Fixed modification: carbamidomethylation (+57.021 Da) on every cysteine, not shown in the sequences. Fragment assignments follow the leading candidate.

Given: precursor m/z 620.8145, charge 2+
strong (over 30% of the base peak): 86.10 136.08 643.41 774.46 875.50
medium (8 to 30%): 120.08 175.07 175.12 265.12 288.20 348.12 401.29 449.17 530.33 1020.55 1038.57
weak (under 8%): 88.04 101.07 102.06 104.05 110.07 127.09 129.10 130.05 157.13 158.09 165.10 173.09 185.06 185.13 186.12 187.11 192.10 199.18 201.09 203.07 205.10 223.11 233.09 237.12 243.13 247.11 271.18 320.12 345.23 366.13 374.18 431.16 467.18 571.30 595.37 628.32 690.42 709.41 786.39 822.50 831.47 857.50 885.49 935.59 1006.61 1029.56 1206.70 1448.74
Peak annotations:
86.10  Imm-L/I
88.04  a1
102.06  Imm-E
104.05  Imm-M
136.08  Imm-Y
158.09  y1-NH3
175.07  a2
175.12  y1
185.06  b2-H2O
203.07  b2
205.10  internal-TM-CO
233.09  internal-TM
237.12  internal-YT-CO
243.13  internal-LE
247.11  internal-YT-H2O
265.12  internal-YT
271.18  y2-NH3
288.20  y2
348.12  b3-H2O
366.13  b3
374.18  internal-MLE
401.29  y3
449.17  b4-H2O
467.18  b4
530.33  y4
643.41  y5
774.46  y6
857.50  y7-H2O
875.50  y7
1020.55  y8-H2O
1038.57  y8
Peptide: DSYTMLEILR
Certainty: high
Modifications: none; Calculated mass: 1239.6169 Da; Precursor mass error: -2.0 ppm; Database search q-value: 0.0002; Species: Enterobacter cloacae; Measured neutral mass: 1239.614 Da

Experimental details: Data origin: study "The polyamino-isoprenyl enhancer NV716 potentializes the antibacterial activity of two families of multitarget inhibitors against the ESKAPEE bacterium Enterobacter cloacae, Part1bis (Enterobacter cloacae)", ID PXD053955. Species sampled: Enterobacter cloacae. Experimental condition: strain: ATCC 23355; material: cell lysate; extract: streptavidin enrichment of click-labelled proteins. Protein cleavage by trypsin. Instrument used: Q Exactive Plus. Fragments with a clear isotope pattern were recalculated as singly charged ions.